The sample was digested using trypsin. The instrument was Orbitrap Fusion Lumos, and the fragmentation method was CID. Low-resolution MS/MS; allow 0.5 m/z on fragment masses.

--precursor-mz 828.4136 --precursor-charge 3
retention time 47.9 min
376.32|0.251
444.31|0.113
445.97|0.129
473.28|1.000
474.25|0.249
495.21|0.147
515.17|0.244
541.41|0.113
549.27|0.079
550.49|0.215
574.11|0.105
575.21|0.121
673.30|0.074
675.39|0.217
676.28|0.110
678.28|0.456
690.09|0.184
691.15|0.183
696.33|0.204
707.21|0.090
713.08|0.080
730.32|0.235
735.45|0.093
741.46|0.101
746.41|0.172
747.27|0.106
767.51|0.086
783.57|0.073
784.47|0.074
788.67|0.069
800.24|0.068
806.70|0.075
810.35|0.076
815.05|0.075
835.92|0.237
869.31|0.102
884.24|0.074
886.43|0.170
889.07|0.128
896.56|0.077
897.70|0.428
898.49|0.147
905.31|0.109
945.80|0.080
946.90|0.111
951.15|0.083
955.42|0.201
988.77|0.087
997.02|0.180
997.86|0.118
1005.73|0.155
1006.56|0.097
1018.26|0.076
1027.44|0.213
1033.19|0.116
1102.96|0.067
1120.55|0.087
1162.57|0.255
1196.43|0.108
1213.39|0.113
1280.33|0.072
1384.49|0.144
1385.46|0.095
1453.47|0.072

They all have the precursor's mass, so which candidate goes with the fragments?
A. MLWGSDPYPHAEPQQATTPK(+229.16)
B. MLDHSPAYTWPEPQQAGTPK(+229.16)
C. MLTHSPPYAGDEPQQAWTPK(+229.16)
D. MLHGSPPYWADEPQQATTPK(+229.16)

Result: A, MLWGSDPYPHAEPQQATTPK(+229.16). Matches among the b and y ions: 17 for A, 6 for B, 5 for C and 12 for D.

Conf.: 99%
Peak assignments: 376.32 [y1]; 473.28 [y2]; 474.25 [y2 iso1]; 550.49 [y8(2+)]; 575.21 [b5]; 675.39 [y4]; 676.28 [y4 iso1]; 741.46 [b13(2+)]; 746.41 [y5]; 747.27 [y5 iso1]; 767.51 [y12(2+)]; 869.31 [b15(2+)]; 897.70 [y14(2+)]; 905.31 [b16(2+)]; 955.42 [b17(2+) or y15(2+)]; 997.02 [b18-H2O(2+)]; 1027.44 [y17(2+)]; 1384.49 [b12]; 1385.46 [b12 iso1]